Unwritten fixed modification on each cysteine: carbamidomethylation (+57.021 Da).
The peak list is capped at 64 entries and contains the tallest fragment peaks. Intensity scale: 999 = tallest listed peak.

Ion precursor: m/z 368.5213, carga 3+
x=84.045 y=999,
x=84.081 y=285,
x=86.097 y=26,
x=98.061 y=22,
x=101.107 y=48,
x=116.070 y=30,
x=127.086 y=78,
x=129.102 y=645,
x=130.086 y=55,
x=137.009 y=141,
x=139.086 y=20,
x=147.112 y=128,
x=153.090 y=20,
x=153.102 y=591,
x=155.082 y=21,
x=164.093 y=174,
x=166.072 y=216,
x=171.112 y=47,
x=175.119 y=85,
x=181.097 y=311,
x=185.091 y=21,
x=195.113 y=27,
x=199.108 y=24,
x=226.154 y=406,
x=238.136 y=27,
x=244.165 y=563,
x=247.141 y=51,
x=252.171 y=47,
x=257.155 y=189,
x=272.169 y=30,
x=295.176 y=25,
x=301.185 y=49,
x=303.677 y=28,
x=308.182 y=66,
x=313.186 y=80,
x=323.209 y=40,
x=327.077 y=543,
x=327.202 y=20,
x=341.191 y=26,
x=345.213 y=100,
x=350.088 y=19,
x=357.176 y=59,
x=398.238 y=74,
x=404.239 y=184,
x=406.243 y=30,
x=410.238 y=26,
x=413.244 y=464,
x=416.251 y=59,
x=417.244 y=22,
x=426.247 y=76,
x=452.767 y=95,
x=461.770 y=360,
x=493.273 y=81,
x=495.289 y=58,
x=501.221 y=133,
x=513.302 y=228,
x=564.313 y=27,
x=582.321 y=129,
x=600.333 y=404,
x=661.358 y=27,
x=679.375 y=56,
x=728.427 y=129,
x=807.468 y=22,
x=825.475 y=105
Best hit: T(ph)PPKSPATPK
P(correct): 0.99
Modified residues: phosphorylation on T1
Elemental formula: C46H79N12O17P
Error: -0.3 ppm
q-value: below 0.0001
Neutral mass: 1102.542 Da
Residues the ladder does not order: none
What each peak is:
x=84.045 y=999 (?),
x=84.081 y=285 (imm K-NH3),
x=86.097 y=26 (?),
x=98.061 y=22 (?),
x=101.107 y=48 (imm K),
x=116.070 y=30 (?),
x=127.086 y=78 (?),
x=129.102 y=645 (y1-H2O),
x=130.086 y=55 (y1-NH3),
x=137.009 y=141 (?),
x=139.086 y=20 (?),
x=147.112 y=128 (y1),
x=153.090 y=20 (?),
x=153.102 y=591 (?),
x=155.082 y=21 (?),
x=164.093 y=174 (?),
x=166.072 y=216 (?),
x=171.112 y=47 (int TP-CO),
x=175.119 y=85 (?),
x=181.097 y=311 (b2-H3PO4),
x=185.091 y=21 (int SP),
x=195.113 y=27 (int PP),
x=199.108 y=24 (int TP),
x=226.154 y=406 (y2-H2O),
x=238.136 y=27 (?),
x=244.165 y=563 (y2),
x=247.141 y=51 (b5-H3PO4++),
x=252.171 y=47 (?),
x=257.155 y=189 (y5++),
x=272.169 y=30 (?),
x=295.176 y=25 (int PKS-H2O),
x=301.185 y=49 (?),
x=303.677 y=28 (?),
x=308.182 y=66 (y9+++),
x=313.186 y=80 (int PKS),
x=323.209 y=40 (int PPK),
x=327.077 y=543 (?),
x=327.202 y=20 (y3-H2O),
x=341.191 y=26 (?),
x=345.213 y=100 (y3),
x=350.088 y=19 (?),
x=357.176 y=59 (int SPAT),
x=398.238 y=74 (y4-H2O),
x=404.239 y=184 (y8-H2O++),
x=406.243 y=30 (b4-H3PO4),
x=410.238 y=26 (int PPKS),
x=413.244 y=464 (y8++),
x=416.251 y=59 (y4),
x=417.244 y=22 (?),
x=426.247 y=76 (?),
x=452.767 y=95 (y9-H2O++),
x=461.770 y=360 (y9++),
x=493.273 y=81 (b5-H3PO4),
x=495.289 y=58 (y5-H2O),
x=501.221 y=133 (?),
x=513.302 y=228 (y5),
x=564.313 y=27 (?),
x=582.321 y=129 (y6-H2O),
x=600.333 y=404 (y6),
x=661.358 y=27 (b7-H3PO4),
x=679.375 y=56 (?),
x=728.427 y=129 (y7),
x=807.468 y=22 (y8-H2O),
x=825.475 y=105 (y8)

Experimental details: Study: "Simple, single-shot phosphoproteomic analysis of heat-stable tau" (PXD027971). Species in the dataset: Macaca mulatta and Rattus norvegicus. Sample conditions: material: dorsolateral prefrontal cortex; time: 19.5 years of age; age group: aged, low tau phosphorylation; extract: heat-stable fraction, TiO2 phosphopeptide enrichment. For digestion, trypsin was used. The measurements were made on Q Exactive.